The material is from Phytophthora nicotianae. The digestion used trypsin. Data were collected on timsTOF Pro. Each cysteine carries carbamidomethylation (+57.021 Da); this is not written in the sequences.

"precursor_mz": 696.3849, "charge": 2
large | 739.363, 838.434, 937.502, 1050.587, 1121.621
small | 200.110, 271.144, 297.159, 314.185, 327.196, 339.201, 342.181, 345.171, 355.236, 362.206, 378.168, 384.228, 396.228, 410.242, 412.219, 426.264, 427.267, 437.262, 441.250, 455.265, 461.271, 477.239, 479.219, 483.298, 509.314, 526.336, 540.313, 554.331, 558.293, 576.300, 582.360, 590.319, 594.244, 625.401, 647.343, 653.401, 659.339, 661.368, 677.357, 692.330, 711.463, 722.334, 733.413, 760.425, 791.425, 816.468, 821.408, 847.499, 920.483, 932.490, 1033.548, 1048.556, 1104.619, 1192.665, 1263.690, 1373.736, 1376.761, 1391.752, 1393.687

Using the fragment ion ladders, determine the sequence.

The neutral mass is 1390.755 Da for the 2+ precursor at m/z 696.3849.

y ladder (C-terminus first), start = water + proton (19.018):
y 362.206: +343.188 = a gap (residues unknown)
y 461.271: +99.065 = V
y 576.300: +115.029 = D
y 739.363: +163.063 = Y
y 838.434: +99.071 = V
y 937.502: +99.068 = V
y 1050.587: +113.085 = L/I
y 1121.621: +71.034 = A
y 1192.665: +71.044 = A
y 1263.690: +71.025 = A
Gap from the last y ion to MH+: 128.07 = a gap that may be Q, or A + G (this step gives no order)

Take a proton (1.007) as the start and read the b series from the N-terminus:
b 271.144: +270.137 = a gap that may be N + R (this step gives no order)
b 342.181: +71.037 = A
b 455.265: +113.084 = L/I
b 554.331: +99.066 = V
b 653.401: +99.070 = V
b 816.468: +163.067 = Y

What the steps support is [128.07 Da]AAALVVYDV[343.188 Da]; they leave the rest open. I and L are not distinguished.

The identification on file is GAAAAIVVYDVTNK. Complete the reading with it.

Gap 128.07 -> GA (128.059)
Gap 343.188 -> TNK (343.186)
Whole peptide: calculated 1390.746 Da, measured 1390.755.

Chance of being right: 99%
Matched peaks: 362.206 y3; 461.271 y4; 576.300 y5; 739.363 y6; 838.434 y7; 937.502 y8; 1050.587 y9; 1121.621 y10; 1192.665 y11; 1263.690 y12; 271.144 b4; 342.181 b5; 455.265 b6; 554.331 b7; 653.401 b8; 816.468 b9; 345.171 y3-NH3; 558.293 y5-H2O; 722.334 y6-NH3; 821.408 y7-NH3; 920.483 y8-NH3; 1033.548 y9-NH3; 314.185 a5; 427.267 a6; 526.336 a7; 625.401 a8; 1391.752 precursor; 355.236 int. AAIV; 378.168 int. VYD; 477.239 int. VVYD; 479.219 int. YDVT